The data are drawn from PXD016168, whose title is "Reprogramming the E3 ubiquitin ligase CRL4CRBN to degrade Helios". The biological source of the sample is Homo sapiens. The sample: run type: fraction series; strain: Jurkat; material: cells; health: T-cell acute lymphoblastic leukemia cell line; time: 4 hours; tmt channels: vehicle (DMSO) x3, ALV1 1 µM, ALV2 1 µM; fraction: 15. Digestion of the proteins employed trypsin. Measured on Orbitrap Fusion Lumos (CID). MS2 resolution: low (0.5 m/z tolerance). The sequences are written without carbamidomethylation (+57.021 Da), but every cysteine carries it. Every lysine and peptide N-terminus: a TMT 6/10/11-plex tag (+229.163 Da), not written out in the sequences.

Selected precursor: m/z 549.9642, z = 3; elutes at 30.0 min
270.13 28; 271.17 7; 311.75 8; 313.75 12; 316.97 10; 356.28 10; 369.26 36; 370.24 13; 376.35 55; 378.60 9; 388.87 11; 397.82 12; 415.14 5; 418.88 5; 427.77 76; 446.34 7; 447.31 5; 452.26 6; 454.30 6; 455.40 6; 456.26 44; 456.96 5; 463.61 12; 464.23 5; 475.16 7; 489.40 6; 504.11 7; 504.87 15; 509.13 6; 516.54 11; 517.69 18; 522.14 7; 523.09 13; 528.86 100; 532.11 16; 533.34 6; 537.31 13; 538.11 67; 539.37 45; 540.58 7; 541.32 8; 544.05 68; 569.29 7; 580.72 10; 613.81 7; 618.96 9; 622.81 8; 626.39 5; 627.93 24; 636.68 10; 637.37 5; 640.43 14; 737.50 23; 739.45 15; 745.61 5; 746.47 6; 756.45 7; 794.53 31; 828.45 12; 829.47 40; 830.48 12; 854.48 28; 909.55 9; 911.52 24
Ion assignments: y1 at 376.35, y2 at 539.37, y3 at 640.43, y4 at 737.50, y4^2 at 369.26, y5 at 794.53, y5^2 at 397.82, y6 at 909.55, b2 at 454.30, b3 at 569.29, b4 at 626.39, b4^2 at 313.75, b5 at 739.45, b6 at 854.48, b6^2 at 427.77, b7 at 911.52, b7^2 at 456.26, b8^2 at 504.87, y6-H2O^2 at 446.34, b10-H2O^2 at 627.93, a3 at 541.32, precursor-H2O^3 at 544.05
Candidate peptides:
#1 SHDGLDGPTYK (99%)
Modifications: only the fixed ones | Formula: C67[13C]8H116N16[15N]2O23 | Precursor error: +2.3 ppm | Backbone bonds with an ion: 9 of 10 | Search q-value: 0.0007 | Source protein: Proteasome activator complex subunit 3 (PSME3, P61289) | Cleavage: one end was not made by the enzyme